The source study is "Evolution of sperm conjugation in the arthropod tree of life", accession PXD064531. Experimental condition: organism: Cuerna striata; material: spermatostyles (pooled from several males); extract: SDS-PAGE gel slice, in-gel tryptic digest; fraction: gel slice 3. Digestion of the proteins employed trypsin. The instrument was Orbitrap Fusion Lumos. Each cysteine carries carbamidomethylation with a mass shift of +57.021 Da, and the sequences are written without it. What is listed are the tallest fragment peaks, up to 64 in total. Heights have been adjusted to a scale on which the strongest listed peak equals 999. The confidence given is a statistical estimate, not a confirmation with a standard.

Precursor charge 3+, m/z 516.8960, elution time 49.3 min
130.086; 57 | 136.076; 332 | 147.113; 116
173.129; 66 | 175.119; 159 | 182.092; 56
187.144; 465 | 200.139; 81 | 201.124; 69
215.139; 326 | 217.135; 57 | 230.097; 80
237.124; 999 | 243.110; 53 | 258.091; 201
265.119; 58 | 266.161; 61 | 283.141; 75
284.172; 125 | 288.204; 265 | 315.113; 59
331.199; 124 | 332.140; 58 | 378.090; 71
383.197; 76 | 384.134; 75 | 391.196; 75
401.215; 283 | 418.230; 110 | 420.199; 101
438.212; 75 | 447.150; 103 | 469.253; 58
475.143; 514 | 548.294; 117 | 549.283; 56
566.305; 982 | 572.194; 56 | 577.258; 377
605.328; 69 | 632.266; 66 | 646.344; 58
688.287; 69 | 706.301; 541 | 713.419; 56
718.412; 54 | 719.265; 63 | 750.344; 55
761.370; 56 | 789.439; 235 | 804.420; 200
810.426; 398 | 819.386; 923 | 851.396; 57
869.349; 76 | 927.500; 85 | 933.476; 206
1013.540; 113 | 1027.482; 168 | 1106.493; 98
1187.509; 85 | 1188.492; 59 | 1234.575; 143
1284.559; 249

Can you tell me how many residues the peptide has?
13 residues long.

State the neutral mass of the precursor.
First m/z − 1.00728, then × 3: 1547.666 Da.

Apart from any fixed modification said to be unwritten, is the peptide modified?
Modifications to report: none.

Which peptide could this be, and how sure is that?
TYPCGCPFPGQHK
Probability: 99%

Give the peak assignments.
mz,ion
130.086,y1-NH3
136.076,immonium Y
147.113,y1
237.124,a2
265.119,b2
266.161,y2-H2O
283.141,internal-PGQ
284.172,y2
315.113,internal-PCG
378.090,internal-CGC
420.199,internal-PGQH
469.253,y4
475.143,internal-PCGC
549.283,y5-NH3
566.305,y5
572.194,internal-PCGCP
719.265,internal-PCGCPF
810.426,y7
1027.482,y9
1187.509,y10
1284.559,y11
Further peaks fit a co-eluting peptide: LSLKEDTDEVSPSK [z=3] - b2 201.124, y3 331.199, y4 418.230, y6 646.344, y7 761.370, y10 1106.493, y11 1234.575